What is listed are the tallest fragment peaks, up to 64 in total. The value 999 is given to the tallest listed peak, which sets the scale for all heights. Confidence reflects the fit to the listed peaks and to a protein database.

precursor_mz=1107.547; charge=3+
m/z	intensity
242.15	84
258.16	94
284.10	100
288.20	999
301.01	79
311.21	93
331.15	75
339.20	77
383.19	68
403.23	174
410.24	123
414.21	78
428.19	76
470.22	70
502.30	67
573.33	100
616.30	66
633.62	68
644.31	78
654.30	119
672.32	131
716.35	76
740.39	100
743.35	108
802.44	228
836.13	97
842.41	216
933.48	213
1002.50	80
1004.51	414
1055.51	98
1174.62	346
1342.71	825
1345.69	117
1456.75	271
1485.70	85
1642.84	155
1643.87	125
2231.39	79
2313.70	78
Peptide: AAGMGGAGVAVTTDALATYWNPAGLAMTQAVDIR 90%
Calculated mass: 3319.6329 Da
Intensity explained: 71%
Source protein: PorV/PorQ family protein (NITMOv2_2288, A0A0K2GCV8)
Position in protein: 33-66
Organism: Nitrospira moscoviensis
Stretches of unproven order: A1-V9, T12-Y19, P22-A23, G24-L25, T28-Q29, I33-R34
Fragment assignments:
242.15,AGL internal
288.20,y2
339.20,PAGL internal
403.23,y3
410.24,PAGLA internal
502.30,y4
573.33,y5
654.30,b9-H2O
672.32,b9
743.35,b10
802.44,y7
842.41,b11
933.48,y8
1004.51,y9
1174.62,y11
1342.71,y13
1456.75,y14
1642.84,y15

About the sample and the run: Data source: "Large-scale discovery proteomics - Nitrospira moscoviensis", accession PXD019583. Sample source (organism): Nitrospira moscoviensis. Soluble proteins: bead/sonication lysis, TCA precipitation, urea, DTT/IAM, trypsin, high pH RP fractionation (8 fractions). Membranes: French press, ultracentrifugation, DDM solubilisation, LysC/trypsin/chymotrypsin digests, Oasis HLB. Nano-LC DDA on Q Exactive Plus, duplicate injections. Conditions of this sample: run type: fraction series; strain: M-1; genome: NZ_CP011801.1; material: cells; medium: NOB mineral salts medium with nitrite; setting: membrane bioreactor, steady state; extract: soluble protein fraction, high pH reversed-phase fractionated; fraction: high pH fraction 2. Digestion was done with trypsin.